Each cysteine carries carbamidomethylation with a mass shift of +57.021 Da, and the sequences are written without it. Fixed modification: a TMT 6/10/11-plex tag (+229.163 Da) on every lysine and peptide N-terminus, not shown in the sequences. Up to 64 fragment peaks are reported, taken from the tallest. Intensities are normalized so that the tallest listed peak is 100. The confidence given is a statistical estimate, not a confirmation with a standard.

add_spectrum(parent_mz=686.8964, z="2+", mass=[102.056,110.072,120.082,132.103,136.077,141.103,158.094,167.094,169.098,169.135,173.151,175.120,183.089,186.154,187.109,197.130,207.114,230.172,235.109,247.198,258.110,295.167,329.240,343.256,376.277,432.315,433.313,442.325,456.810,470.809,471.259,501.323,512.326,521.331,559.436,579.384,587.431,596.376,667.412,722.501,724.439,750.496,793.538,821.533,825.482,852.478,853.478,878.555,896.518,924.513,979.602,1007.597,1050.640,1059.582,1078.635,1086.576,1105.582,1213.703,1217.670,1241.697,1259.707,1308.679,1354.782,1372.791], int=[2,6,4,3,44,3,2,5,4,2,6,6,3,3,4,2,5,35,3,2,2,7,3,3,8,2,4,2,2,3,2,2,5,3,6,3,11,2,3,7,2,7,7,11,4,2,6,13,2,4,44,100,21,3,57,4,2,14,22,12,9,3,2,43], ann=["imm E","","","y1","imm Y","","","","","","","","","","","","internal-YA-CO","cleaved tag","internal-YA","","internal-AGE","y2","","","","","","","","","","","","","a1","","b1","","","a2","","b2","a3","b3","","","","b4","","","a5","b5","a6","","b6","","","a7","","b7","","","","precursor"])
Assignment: KYAGEAYL
Match probability: 99%
Mods: only the fixed ones | Elemental formula: C59[13C]8H103N11[15N]2O17 | Precursor mass error: -1.6 ppm | Explained intensity: 73% | Bonds covered: 7 of 7 | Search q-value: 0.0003 | Observed mass: 1371.778 Da

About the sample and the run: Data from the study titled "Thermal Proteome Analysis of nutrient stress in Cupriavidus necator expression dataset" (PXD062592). Source species: Cupriavidus necator H16. Conditions of this sample: strain: H16; material: cells. The proteins were cleaved with trypsin. Spectra from Q Exactive. Peaks come from MaxQuant's processed lists, in which most multiply charged fragments are given as 1+.